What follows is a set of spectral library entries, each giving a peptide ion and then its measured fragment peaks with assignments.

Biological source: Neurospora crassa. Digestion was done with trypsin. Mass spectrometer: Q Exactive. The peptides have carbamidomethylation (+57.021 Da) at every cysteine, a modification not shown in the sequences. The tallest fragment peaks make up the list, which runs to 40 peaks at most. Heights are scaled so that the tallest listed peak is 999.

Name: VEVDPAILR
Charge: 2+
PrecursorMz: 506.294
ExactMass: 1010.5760
102.056 [96] = imm(E)
104.054 [68]
110.072 [162]
116.071 [45]
120.081 [193]
129.103 [365]
130.087 [158]
136.076 [53]
141.102 [48] = int PA-CO
147.113 [143]
157.134 [48] = int AI-CO
158.093 [76] = y1-NH3
169.097 [99] = int PA
169.134 [47]
175.120 [560] = y1
183.113 [76]
183.149 [66]
185.093 [78]
185.129 [59] = int AI
201.124 [460] = a2
219.113 [136]
228.172 [46]
229.119 [329] = b2
271.177 [218] = y2-NH3
279.135 [75]
282.182 [80] = int PAI
284.124 [48] = int DPA
285.192 [79] = y5(2+)
288.204 [112] = y2
291.167 [45]
342.214 [56]
472.327 [48] = y4
489.287 [100]
569.379 [999] = y5
638.366 [53]
650.363 [59]
651.367 [118]
684.403 [62] = y6
764.452 [45]
783.476 [89] = y7
How sure: 99%

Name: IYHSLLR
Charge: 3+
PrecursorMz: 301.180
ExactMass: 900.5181
104.108 [47]
110.072 [954] = imm(H)
112.087 [57] = imm(R-NH3)
115.087 [45]
116.071 [52]
120.081 [333]
129.103 [215]
130.066 [66]
130.087 [98]
136.076 [394] = imm(Y)
147.113 [95]
156.114 [66]
158.093 [137] = y1-NH3
159.093 [70]
166.061 [210]
171.150 [96]
173.129 [93] = int SL-CO
175.119 [542] = y1
184.074 [51]
199.181 [54]
201.124 [118] = int SL
225.099 [98] = int HS
228.114 [193]
242.060 [47]
250.154 [56]
271.178 [188] = y2-NH3
273.135 [211]
284.103 [278]
288.203 [188] = y2
304.188 [336] = y5-H2O(2+)
313.193 [457] = y5(2+)
377.205 [73]
385.718 [52] = y6-H2O(2+)
401.288 [254] = y3
402.245 [45]
470.309 [83] = y4-H2O
488.320 [999] = y4
498.305 [128]
500.357 [43]
625.380 [118] = y5
How sure: 99%

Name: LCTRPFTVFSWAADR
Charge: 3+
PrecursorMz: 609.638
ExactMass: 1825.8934
110.072 [87]
120.081 [999] = imm(F)
129.103 [88]
130.066 [71]
131.118 [119]
136.076 [53]
147.113 [73]
158.093 [78] = y1-NH3
159.092 [308] = imm(W)
173.128 [51]
175.120 [382] = y1
183.113 [50]
184.074 [125]
207.113 [58]
217.135 [53]
219.150 [233] = int VF-CO
241.130 [49]
246.125 [101] = a2
247.145 [113] = int VF
273.120 [63] = y2-NH3
274.121 [154] = b2
361.185 [110] = y3
415.194 [49] = y4-NH3
432.221 [387] = y4
531.272 [70] = b4
590.328 [56]
618.300 [245] = y5
705.334 [390] = y6
777.393 [62] = y13(2+)
832.420 [70]
848.446 [78] = a7
852.398 [271] = y7
858.426 [161] = b7-H2O
859.441 [75]
876.443 [158] = b7
947.515 [201] = a8
973.539 [49]
975.511 [135] = b8
976.500 [53]
1094.570 [49]
How sure: 99%